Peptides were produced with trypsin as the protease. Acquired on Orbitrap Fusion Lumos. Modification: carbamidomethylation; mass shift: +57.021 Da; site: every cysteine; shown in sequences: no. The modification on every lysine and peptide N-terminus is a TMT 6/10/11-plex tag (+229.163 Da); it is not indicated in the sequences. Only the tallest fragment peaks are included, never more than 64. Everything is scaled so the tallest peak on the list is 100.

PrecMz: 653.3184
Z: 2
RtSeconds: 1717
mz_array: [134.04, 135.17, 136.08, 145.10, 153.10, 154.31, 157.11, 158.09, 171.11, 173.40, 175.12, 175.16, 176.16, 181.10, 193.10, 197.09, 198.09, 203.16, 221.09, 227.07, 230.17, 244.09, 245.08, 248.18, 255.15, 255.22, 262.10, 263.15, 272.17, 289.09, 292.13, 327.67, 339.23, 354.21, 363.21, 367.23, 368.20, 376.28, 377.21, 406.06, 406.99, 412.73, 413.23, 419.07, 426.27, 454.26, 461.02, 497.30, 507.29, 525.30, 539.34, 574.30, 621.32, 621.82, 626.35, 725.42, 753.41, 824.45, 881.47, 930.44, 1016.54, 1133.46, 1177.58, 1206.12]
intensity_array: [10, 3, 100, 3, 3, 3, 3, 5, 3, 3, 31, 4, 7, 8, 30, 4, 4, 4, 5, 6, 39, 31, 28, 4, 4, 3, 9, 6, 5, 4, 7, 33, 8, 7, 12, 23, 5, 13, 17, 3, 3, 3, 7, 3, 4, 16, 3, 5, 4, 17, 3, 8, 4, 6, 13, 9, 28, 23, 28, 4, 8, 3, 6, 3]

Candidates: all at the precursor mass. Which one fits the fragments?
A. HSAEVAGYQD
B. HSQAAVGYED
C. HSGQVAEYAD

Answer: A
Matched b and y ions per candidate: 10 for A, 3 for B and 3 for C.

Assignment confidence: 0.99
Fragment assignments: {"y1": 134.04, "Y immonium": 136.08, "int(VA)": 171.11, "int(GY-CO)": 193.10, "int(GY)": 221.09, "intact tag": 230.17, "y2-H2O": 244.09, "y2-NH3": 245.08, "y2": 262.10, "int(YQ)": 292.13, "a1": 339.23, "b1": 367.23, "b5-H2O²⁺": 368.20, "b5²⁺": 377.21, "b6²⁺": 412.73, "a2": 426.27, "b2": 454.26, "a3": 497.30, "b3-H2O": 507.29, "b3": 525.30, "a5": 725.42, "b5": 753.41, "b6": 824.45, "b7": 881.47}